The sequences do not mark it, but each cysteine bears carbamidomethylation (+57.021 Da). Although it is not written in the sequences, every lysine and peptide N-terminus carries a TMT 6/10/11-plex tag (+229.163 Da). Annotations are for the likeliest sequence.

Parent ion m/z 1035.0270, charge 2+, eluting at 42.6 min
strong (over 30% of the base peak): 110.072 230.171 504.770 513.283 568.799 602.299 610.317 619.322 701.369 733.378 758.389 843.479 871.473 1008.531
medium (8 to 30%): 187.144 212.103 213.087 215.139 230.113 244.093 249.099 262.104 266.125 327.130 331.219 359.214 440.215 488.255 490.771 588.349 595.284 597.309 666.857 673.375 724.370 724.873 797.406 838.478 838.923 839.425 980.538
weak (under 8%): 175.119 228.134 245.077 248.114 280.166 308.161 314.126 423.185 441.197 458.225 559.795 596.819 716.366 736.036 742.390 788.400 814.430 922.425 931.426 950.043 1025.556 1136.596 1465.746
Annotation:
mz,ion
110.072,H immonium
187.144,internal TL-CO
212.103,internal QT-H2O
215.139,internal TL
228.134,internal LN
230.113,internal QT
230.171,intact tag
244.093,y2-H2O
245.077,y2-NH3
262.104,y2
266.125,internal HQ
331.219,a1
359.214,b1
458.225,y4-H2O
488.255,b2
559.795,b8-H2O++
568.799,b8++
602.299,b3
610.317,b9-H2O++
619.322,b9++
666.857,b10-H2O++
673.375,a4
701.369,b4
724.370,b11-H2O++
724.873,b11-H2O++ M+1
733.378,b11++
758.389,b5
788.400,b12-H2O++
797.406,b12++
838.923,b13-H2O++
839.425,b13-NH3++
843.479,a6
871.473,b6
980.538,a7
1008.531,b7
1136.596,b8
1465.746,b11
Putative peptide: EENVGLHQTLDQTLNE - 0.99
PTMs: only the fixed ones
Elemental formula: C84[13C]4H142N23[15N]O33
Monoisotopic mass: 2068.0276 Da
Precursor error: +5.7 ppm
Intensity explained: 77%
Precursor neutral mass: 2068.039 Da

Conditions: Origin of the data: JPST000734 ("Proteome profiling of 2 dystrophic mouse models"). The sample analysed here came from Mus musculus. Sample conditions: strain: C57BL/6 background; material: tibialis anterior muscle; health: mixed: healthy and Duchenne muscular dystrophy models; time: 80 weeks of age; multiplexed genotypes: wild type, mdx, mdx52 (3 mice each); fraction: IEF fraction 12. The digestion used trypsin. Instrument = Q Exactive; fragmentation = HCD.